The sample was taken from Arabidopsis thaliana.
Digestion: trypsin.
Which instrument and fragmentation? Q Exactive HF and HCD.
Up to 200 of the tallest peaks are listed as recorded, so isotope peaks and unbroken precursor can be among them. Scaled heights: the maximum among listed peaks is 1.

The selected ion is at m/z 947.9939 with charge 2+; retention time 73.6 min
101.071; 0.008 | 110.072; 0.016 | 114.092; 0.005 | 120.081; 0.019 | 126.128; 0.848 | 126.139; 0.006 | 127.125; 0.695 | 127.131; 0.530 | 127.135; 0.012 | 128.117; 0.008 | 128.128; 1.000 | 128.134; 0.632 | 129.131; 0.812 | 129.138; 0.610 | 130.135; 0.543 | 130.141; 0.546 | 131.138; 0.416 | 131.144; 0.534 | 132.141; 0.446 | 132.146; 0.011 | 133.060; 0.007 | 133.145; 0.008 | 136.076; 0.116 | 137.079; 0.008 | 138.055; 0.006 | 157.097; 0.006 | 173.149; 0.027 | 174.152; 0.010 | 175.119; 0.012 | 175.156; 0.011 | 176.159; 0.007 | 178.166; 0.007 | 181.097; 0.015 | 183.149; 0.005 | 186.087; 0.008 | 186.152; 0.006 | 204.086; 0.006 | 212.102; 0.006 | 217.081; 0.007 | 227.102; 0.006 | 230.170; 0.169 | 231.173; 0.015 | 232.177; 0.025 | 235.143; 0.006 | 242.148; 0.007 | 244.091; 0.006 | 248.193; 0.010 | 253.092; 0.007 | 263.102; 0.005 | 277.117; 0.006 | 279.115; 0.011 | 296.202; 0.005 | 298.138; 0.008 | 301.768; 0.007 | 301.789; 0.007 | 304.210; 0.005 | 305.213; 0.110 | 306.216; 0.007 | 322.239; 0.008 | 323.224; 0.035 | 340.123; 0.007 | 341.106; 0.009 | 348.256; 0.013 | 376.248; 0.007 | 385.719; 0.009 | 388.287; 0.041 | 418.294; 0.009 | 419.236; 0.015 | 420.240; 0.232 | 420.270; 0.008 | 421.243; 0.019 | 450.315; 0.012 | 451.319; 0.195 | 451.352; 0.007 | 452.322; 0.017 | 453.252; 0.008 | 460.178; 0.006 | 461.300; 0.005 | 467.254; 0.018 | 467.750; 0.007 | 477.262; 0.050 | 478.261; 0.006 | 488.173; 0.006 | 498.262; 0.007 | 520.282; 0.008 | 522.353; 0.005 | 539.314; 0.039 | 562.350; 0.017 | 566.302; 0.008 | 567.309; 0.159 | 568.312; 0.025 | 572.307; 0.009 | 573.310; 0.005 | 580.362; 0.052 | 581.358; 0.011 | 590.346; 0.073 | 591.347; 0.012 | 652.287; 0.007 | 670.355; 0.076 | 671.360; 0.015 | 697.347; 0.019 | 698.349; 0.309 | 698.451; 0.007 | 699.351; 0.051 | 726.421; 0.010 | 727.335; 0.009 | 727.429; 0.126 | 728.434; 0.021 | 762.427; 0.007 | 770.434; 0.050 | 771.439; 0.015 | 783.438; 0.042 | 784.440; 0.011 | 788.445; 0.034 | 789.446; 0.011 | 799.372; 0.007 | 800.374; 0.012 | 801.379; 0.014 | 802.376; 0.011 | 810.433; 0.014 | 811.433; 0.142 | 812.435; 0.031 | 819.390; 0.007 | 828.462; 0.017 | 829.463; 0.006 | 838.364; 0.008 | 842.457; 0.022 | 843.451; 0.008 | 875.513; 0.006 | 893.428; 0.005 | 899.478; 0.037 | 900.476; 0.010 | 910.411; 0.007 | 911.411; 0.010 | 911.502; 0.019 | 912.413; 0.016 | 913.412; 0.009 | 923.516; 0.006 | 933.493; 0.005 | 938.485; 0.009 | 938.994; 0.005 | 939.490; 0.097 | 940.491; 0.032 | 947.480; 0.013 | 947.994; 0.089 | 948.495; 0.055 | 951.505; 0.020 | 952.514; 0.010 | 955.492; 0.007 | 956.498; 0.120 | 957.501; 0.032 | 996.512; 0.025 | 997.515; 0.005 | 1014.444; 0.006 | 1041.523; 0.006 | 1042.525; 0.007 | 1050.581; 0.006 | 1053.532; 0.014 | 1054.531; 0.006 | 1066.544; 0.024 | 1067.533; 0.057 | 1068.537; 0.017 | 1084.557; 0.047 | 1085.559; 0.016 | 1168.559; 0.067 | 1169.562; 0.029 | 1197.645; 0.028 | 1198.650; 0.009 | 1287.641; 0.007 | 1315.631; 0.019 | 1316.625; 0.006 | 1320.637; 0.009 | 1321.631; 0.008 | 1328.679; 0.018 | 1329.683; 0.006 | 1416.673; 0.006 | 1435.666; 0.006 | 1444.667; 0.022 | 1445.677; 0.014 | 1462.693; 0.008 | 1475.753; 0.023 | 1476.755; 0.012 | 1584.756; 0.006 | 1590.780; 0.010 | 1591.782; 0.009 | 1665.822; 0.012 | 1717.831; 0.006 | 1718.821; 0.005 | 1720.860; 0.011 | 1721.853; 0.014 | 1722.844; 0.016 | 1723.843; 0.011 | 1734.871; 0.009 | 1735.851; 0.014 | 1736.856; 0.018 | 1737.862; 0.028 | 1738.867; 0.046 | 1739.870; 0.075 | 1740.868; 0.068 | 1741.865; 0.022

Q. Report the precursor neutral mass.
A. Mass (neutral) 1893.973 Da, computed as (m/z − 1.00728) × 2.

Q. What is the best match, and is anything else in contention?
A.
#1 [TMTpro]-DFMIQGGDFEK[TMTpro] (confidence 99%)

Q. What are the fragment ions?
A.
  101.071 imm. Q
  120.081 imm. F
  126.128 reporter
  127.125 reporter
  127.131 reporter
  127.135 reporter
  128.128 reporter
  128.134 reporter
  129.131 reporter
  129.138 reporter
  130.135 reporter
  130.141 reporter
  131.138 reporter
  131.144 reporter
  132.141 reporter
  132.146 reporter
  133.145 reporter
  186.087 internal QG
  242.148 internal IQ
  263.102 internal DF
  277.117 internal FE
  279.115 internal FM
  305.213 cleaved tag
  306.216 cleaved tag+i
  420.240 b1
  421.243 b1+i
  451.319 y1
  452.322 y1+i
  539.314 a2
  562.350 y2-H2O
  567.309 b2
  568.312 b2+i
  580.362 y2
  670.355 a3
  671.360 a3+i
  698.349 b3
  699.351 b3+i
  727.429 y3
  728.434 y3+i
  783.438 a4
  784.440 a4+i
  811.433 b4
  812.435 b4+i
  842.457 y4
  899.478 y5
  900.476 y5+i
  911.502 a5
  938.485 y6-H2O
  939.490 b5
  940.491 b5+i
  947.994 prec²⁺
  948.495 prec²⁺+i
  956.498 y6
  957.501 y6+i
  996.512 b6
  997.515 b6+i
  1053.532 b7
  1054.531 b7+i
  1066.544 y7-H2O
  1067.533 y7-NH3
  1068.537 y7-NH3+i
  1084.557 y7
  1085.559 y7+i
  1168.559 b8
  1169.562 b8+i
  1197.645 y8
  1198.650 y8+i
  1287.641 a9
  1315.631 b9
  1316.625 b9+i
  1328.679 y9
  1329.683 y9+i
  1416.673 a10
  1444.667 b10
  1445.677 b10+i
  1475.753 y10
  1476.755 y10+i

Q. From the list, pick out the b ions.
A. b1, b2, b3, b4, b5, b6, b7, b8, b9 and b10.

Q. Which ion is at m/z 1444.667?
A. What appears at m/z 1444.667 is b10, namely the first 10 residues (DFMIQGGDFE), charge 1+.